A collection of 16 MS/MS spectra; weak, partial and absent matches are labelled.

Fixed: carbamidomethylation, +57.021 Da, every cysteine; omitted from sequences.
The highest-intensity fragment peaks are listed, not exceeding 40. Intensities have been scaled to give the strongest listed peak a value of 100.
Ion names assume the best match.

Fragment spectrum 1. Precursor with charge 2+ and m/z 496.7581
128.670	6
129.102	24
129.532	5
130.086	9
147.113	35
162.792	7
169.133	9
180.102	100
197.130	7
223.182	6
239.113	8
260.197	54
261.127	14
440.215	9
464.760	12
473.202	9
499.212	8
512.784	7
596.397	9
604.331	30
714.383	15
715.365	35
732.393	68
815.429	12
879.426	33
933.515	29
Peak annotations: y1 +K 147.113; y2 +I 260.197; y5 +TQD 604.331; y6 +Q 732.393; y7 +M[Oxidation] 879.426; y7++ 440.215; b2 +LM[Oxidation] 261.127; y1-H2O 129.102; y1-NH3 130.086; y6-H2O 714.383; y6-NH3 715.365; y7-CH4SO 815.429; b2-CH4SO 197.130; b4-NH3 473.202; parent-CH4SO++ 464.760
Ranking:
1) LM[Oxidation]QTQDIK, probability 85%
2) LM[Oxidation]QTQDLK, probability 10%
Mass alone cannot separate the I and L versions.

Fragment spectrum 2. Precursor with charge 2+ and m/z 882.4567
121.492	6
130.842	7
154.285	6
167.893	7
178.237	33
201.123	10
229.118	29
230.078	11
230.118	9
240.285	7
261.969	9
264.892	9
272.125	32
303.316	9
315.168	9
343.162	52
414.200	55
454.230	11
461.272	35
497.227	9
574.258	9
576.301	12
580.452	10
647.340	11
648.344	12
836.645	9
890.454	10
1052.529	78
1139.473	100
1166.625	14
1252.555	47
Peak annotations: no assignments
Ranking: unknown

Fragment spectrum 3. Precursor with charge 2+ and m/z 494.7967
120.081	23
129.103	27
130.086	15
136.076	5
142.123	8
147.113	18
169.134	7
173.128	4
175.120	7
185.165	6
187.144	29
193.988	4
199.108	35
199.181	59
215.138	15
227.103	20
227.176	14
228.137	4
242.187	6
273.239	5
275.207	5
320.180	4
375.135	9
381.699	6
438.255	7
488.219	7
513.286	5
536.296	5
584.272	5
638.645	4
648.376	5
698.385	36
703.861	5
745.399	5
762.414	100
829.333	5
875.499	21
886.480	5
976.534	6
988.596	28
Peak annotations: y1 +K 147.113; y2 +K 275.207; y5 +EML 648.376; y6 +N 762.414; y7 +L 875.499; y7++ 438.255; b2 +LL 227.176; y1-H2O 129.103; y1-NH3 130.086; y6-NH3 745.399; b5-NH3 584.272; a2 199.181; int. LK 242.187; int. NEM 375.135; int. LNEM 488.219
Ranking:
1) LLNEMLKK, probability 85%

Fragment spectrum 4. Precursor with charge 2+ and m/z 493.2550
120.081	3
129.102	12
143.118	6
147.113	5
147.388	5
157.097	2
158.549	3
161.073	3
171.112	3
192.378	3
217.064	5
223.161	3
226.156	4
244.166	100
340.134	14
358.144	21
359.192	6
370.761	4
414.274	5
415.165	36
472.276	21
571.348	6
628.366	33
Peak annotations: no assignments
Ranking: no reliable match

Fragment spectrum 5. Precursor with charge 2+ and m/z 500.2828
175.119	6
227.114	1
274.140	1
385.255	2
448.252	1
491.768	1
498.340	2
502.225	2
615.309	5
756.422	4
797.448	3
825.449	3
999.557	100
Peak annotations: y1 +R 175.119; y3 +PI 385.255; y4 +L 498.340; y6 +EE 756.422; b4 502.225; b5 +L 615.309; b7 +PI 825.449; y7-NH3++ 448.252; b2-NH3 227.114; a7 797.448; parent-NH3++ 491.768; parent 999.557
Ranking:
1) SREELPIR, probability 90%

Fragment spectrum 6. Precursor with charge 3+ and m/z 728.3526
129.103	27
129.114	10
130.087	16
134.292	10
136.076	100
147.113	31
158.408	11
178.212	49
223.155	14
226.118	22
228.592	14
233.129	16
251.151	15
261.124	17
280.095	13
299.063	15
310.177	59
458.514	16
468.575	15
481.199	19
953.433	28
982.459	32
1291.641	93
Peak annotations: no assignments
Ranking: unknown

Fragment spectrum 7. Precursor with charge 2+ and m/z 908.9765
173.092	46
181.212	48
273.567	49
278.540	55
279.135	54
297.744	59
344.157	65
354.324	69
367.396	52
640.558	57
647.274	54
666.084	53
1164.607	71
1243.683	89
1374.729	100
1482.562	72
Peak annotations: y11 1243.683; y12 +M 1374.729; b3 +QNT 344.157
Ranking:
1) QNTVMTNAQIIDILDK, probability 60%

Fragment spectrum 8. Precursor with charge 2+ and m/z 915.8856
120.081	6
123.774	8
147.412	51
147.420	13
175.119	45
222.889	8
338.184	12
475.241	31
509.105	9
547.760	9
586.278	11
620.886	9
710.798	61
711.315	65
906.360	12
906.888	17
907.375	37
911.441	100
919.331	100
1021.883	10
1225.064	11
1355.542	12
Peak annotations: no assignments
Ranking: unassigned

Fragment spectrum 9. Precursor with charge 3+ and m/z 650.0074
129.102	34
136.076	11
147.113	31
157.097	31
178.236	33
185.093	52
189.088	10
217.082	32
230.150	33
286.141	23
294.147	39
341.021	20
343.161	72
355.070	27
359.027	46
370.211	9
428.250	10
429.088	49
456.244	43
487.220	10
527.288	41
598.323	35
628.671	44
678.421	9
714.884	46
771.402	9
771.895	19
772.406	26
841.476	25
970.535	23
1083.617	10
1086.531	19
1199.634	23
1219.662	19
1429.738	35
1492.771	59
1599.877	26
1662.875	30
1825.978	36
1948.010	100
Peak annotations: no assignments
Ranking: unknown

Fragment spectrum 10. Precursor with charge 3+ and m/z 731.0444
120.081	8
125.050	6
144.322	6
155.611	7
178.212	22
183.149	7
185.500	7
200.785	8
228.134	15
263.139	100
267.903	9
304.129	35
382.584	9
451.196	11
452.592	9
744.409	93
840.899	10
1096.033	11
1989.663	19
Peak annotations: no assignments
Ranking: unknown

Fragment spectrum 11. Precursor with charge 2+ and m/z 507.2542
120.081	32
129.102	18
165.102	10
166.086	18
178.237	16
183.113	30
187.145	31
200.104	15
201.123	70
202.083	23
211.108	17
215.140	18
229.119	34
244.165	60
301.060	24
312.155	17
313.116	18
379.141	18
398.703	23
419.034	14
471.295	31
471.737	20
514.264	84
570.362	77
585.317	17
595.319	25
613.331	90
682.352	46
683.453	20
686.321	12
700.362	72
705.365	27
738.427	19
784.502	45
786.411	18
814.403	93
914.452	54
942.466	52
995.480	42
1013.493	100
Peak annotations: no assignments
Ranking: none found

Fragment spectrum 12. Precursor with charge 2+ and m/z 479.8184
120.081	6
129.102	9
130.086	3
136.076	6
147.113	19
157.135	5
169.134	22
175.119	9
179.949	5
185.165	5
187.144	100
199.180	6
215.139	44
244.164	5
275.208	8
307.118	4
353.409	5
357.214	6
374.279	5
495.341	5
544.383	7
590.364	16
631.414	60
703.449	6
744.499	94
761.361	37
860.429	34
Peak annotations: y1 +K 147.113; y2 +K 275.208; y3 +V 374.279; y5 +GI 544.383; y6 +S 631.414; y7 +L 744.499; b2 +TL 215.139; y1-H2O 129.102; y1-NH3 130.086; a2 187.144; int. SGIV 357.214
Ranking:
1) TLLSGIVKK, probability 95%

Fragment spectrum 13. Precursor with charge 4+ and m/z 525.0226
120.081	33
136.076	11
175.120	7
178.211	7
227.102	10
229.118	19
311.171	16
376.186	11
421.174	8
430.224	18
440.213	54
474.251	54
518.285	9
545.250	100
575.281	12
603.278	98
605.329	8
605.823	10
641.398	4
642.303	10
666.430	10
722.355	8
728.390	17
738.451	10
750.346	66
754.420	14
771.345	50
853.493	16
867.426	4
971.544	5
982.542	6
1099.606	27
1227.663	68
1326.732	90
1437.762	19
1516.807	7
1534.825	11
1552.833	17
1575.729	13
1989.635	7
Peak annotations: y1 +R 175.120; y4 +PAM 474.251; y8 971.544; y9 +Q 1099.606; y10 +Q 1227.663; y11 +V 1326.732; y12++ +E 728.390; y13 +P 1552.833; y13+++ 518.285; b4 430.224; b5 +D 545.250; b6 +P 642.303; b7 +E 771.345; y4-NH3++ 229.118; y10-H2O++ 605.329; y10-NH3++ 605.823; y12-H2O 1437.762; y13-H2O 1534.825; int. PE 227.102
Ranking:
1) RAMADPEVQQILRDPAMR, probability 99%

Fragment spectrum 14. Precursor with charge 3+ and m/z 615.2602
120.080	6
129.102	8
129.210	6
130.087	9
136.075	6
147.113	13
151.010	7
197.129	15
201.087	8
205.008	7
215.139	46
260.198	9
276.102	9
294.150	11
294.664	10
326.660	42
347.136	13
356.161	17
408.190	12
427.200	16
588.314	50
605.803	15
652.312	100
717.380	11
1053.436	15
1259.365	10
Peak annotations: y1 +K 147.113; y2 +M[Oxidation] 294.150; y3 +N 408.190; y5 +PF 652.312; y5++ 326.660; y9 1053.436; y1-H2O 129.102; y1-NH3 130.087; y5-CH4SO 588.314; b3-H2O 356.161; b4-H2O 427.200; a2 215.139; int. M[Oxidation]Q 276.102; int. AM[Oxidation]Q 347.136; imm. F 120.080
Ranking:
1) ELMAM[Oxidation]QAGNDDPFNM[Oxidation]K, probability 90%

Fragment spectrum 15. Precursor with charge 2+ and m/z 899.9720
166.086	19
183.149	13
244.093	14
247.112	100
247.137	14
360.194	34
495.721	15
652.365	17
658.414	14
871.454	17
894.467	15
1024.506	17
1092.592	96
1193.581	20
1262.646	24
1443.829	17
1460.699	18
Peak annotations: y5 652.365; y9 1092.592; b2 +VM[Oxidation] 247.112; b3 +L 360.194
Ranking:
1) VM[Oxidation]LISM[Oxidation]PTLETLYQK, probability 90%

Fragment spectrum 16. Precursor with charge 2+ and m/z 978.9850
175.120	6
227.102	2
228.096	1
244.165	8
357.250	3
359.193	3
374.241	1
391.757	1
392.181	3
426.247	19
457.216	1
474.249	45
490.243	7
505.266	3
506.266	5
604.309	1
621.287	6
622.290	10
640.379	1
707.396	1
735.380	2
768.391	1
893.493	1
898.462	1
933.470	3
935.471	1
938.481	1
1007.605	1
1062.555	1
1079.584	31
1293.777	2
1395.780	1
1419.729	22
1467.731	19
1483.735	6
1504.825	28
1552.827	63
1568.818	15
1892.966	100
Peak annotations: y1 +R 175.120; y4 +PAM 474.249; y13 1552.827; b13 1483.735; y4-NH3 457.216; y13-NH3++ 768.391; b13-CH4SO 1419.729
Ranking:
1) AM[Oxidation]ADPEVQQILRDPAMR, probability 60%

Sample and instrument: The study's record names Spodoptera frugiperda and Trichoplusia ni. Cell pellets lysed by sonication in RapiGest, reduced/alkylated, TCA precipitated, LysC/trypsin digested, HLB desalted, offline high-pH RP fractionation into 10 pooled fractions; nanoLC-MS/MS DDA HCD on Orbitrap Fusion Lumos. Proteins were digested with trypsin. Charge deconvolution was applied to those fragments whose charge was readable.